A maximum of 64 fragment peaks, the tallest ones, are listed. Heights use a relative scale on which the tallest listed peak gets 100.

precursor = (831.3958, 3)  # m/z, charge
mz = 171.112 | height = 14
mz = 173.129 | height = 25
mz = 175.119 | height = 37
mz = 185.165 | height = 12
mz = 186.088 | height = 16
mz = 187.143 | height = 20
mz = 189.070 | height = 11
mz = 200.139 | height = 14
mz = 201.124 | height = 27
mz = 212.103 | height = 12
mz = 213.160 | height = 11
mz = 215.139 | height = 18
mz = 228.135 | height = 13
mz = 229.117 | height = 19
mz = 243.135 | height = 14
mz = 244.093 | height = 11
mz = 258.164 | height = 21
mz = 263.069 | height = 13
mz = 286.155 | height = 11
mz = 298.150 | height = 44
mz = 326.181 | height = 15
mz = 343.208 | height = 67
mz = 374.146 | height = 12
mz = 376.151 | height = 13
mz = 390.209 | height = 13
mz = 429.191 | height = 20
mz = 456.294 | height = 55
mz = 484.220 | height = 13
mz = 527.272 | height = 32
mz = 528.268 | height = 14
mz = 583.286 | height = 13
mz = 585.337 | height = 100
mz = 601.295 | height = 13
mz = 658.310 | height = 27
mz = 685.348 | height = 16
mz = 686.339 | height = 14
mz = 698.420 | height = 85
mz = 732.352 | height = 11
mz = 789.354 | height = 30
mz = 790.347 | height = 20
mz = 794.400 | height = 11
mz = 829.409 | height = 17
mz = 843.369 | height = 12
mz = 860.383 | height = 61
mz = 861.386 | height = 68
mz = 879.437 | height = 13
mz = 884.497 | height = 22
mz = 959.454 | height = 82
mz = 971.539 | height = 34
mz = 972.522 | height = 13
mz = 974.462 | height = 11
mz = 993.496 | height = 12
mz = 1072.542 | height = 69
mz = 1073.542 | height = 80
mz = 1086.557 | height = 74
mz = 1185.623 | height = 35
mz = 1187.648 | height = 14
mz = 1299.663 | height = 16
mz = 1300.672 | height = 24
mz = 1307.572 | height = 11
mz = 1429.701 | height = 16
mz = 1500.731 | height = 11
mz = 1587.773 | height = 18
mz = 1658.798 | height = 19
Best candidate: WVDTVMELM[Oxidation]DAVDSWIELPAR - 0.99
Mods: oxidation on M9
Elemental formula: C111H170N26O35S2
Calculated monoisotopic mass: 2491.1763 Da
Share of listed intensity explained: 51%
Bond coverage: 15 of 20
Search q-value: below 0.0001
Labelled peaks:
y5+ 585.337
y6+ 698.420
y9+ 1086.557
b7+ 861.386
y3+ 343.208
y4+ 456.294
y1+ 175.119
y10+ 1185.623
y8+ 971.539
internal-TV 201.124
internal-TV-CO 173.129
y7+ 884.497
a2+ 258.164
internal-EL-CO 215.139
y3-NH3+ 326.181
internal-EL 243.135
y12++ 686.339
internal-AV 171.112
internal-LM[Oxidation]D 376.151
b5-H2O+ 583.286
internal-M[Oxidation]D 263.069
b4-H2O+ 484.220
b5+ 601.295
b7-H2O+ 843.369
b6+ 732.352
b8+ 974.462
y13-H2O+ 1500.731
b2+ 286.155
b11+ 1307.572
Probable co-eluting peptide: GMGGAMDLVASAENIIVAMMHTNR, charge 3, m/z 830.40; its peaks: b2+ 189.070, b5+ 374.146, y3+ 390.209, y4+ 527.272, y5+ 658.310, y6+ 789.354, y7+ 860.383, y8+ 959.454, y9+ 1072.542, y11+ 1299.663

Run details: Organism(s): Maribacter sp. MAR_2009_72. Recorded for this sample: strain: MAR_2009_72 (DSM 29384); material: cells; medium: HaHa_100V with 0.3 g/L casamino acids; treatment: galactose; dose: 2 g/L; time: harvest at OD600 0.25. Protease for the digest: trypsin. Precursors were fragmented using HCD; instrument: Q Exactive HF.